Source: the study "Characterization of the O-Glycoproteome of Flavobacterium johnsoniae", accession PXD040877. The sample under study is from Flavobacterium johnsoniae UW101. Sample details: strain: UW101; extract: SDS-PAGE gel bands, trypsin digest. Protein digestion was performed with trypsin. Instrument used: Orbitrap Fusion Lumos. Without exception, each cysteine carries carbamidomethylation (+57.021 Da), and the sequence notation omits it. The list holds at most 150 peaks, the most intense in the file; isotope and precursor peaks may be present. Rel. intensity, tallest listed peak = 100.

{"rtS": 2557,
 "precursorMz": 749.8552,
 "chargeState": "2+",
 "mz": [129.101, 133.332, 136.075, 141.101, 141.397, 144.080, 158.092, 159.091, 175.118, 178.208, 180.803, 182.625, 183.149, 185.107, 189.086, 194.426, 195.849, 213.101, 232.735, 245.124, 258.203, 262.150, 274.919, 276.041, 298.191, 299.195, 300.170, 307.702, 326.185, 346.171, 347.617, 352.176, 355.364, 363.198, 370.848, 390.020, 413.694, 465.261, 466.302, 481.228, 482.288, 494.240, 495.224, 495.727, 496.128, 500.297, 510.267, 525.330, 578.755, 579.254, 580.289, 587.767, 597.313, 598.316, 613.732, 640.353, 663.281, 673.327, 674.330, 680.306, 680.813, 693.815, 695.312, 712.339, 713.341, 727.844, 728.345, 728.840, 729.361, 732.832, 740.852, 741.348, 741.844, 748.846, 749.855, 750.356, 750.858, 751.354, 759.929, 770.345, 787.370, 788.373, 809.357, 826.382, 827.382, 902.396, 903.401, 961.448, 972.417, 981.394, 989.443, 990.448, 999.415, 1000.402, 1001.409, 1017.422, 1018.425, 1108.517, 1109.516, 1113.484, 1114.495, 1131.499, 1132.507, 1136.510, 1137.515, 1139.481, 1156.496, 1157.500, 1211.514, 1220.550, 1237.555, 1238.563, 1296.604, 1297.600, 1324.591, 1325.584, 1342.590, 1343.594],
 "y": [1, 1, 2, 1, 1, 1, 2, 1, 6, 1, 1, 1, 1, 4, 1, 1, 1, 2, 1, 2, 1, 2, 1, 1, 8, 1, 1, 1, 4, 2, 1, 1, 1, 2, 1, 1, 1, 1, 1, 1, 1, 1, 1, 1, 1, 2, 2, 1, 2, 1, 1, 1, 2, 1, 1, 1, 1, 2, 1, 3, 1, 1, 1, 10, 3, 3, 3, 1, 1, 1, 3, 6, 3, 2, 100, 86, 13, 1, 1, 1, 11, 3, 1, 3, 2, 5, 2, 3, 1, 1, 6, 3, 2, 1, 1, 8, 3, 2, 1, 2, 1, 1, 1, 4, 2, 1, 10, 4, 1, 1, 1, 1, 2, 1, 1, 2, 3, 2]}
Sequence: (+26)-IWRDDNYFTSR
Chance of being right: 90%
Mods: an acetaldehyde adduct on the N-terminus | Calculated monoisotopic mass: 1497.7001 Da | Matched intensity: 87% | Measured neutral mass: 1497.696 Da | Stretches of unproven order: none
Labelled peaks: 136.075 [imm(Y)]; 158.092 [y1-NH3]; 159.091 [imm(W)]; 175.118 [y1]; 189.086 [int TS]; 245.124 [y2-NH3]; 262.150 [y2]; 298.191 [a2]; 299.195 [a2 isotope]; 326.185 [b2]; 346.171 [y3-NH3]; 363.198 [y3]; 413.694 [b6++]; 465.261 [b3-NH3]; 482.288 [b3]; 495.224 [b7++]; 495.727 [b7++ isotope]; 510.267 [y4]; 578.755 [y9-NH3++]; 579.254 [y9-NH3++ isotope]; 580.289 [b4-NH3]; 597.313 [b4]; 598.316 [b4 isotope]; 673.327 [y5]; 674.330 [y5 isotope]; 680.306 [y10++]; 680.813 [y10++ isotope]; 695.312 [b5-NH3]; 712.339 [b5]; 713.341 [b5 isotope]; 740.852 [precursor-H2O++]; 741.348 [precursor-NH3++]; 741.844 [precursor-NH3++ isotope]; 749.855 [precursor++]; 750.356 [precursor++ isotope]; 750.858 [precursor++ 2nd isotope]; 751.354 [precursor++ 3rd isotope]; 770.345 [y6-NH3]; 787.370 [y6]; 788.373 [y6 isotope]; 809.357 [b6-NH3]; 826.382 [b6]; 827.382 [b6 isotope]; 902.396 [y7]; 903.401 [y7 isotope]; 961.448 [a7]; 972.417 [b7-NH3]; 989.443 [b7]; 990.448 [b7 isotope]; 999.415 [y8-H2O]; 1000.402 [y8-NH3]; 1001.409 [y8-NH3 isotope]; 1017.422 [y8]; 1018.425 [y8 isotope]; 1108.517 [a8]; 1109.516 [a8 isotope]; 1136.510 [b8]; 1137.515 [b8 isotope]; 1156.496 [y9-NH3]; 1157.500 [y9-NH3 isotope]; 1237.555 [b9]; 1238.563 [b9 isotope]; 1296.604 [a10]; 1297.600 [a10 isotope]; 1324.591 [b10]; 1325.584 [b10 isotope]